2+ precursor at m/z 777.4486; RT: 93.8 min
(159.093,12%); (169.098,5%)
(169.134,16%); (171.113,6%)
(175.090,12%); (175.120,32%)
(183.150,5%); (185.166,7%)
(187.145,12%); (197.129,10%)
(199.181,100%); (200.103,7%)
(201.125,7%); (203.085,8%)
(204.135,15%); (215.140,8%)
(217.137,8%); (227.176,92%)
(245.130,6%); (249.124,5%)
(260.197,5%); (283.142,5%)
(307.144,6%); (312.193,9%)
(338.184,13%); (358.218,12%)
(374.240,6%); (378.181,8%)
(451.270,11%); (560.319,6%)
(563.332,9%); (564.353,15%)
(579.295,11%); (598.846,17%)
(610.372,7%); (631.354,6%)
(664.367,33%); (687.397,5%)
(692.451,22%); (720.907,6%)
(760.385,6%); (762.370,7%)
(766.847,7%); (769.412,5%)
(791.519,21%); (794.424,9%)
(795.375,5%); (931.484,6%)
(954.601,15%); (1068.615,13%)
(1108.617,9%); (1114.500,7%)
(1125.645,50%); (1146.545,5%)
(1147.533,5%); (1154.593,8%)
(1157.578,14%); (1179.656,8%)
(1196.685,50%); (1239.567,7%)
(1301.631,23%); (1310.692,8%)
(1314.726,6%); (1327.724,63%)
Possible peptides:
1. LIMAGNYVKIIYR, tentative, 50%
2. LIMAGNYVKLIYR, tentative, 50%
I/L variants: identical fragment masses.
Neutral mass: 1552.883 Da
Fragment matches under the best match: 175.090: internal-MA-CO, 175.120: y1+, 199.181: a2+, 203.085: internal-MA, 227.176: b2+, 338.184: y2+, 358.218: b3+, 451.270: y3+, 563.332: y9++, 564.353: y4+, 598.846: y10++, 664.367: y11++, 692.451: y5+, 720.907: y12++, 791.519: y6+, 1068.615: y8+, 1108.617: y9-NH3+, 1125.645: y9+, 1179.656: y10-NH3+, 1196.685: y10+, 1310.692: y11-NH3+, 1327.724: y11+

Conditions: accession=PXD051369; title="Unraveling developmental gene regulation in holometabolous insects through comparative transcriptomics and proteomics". Sample organism: Bombyx mori. Experimental condition: material: whole animal; time: pupa, day 3 post-pupation; stage: pupa. Proteolytic enzyme: trypsin. For these measurements the instrument was Orbitrap Exploris 480 and fragmentation was done by HCD.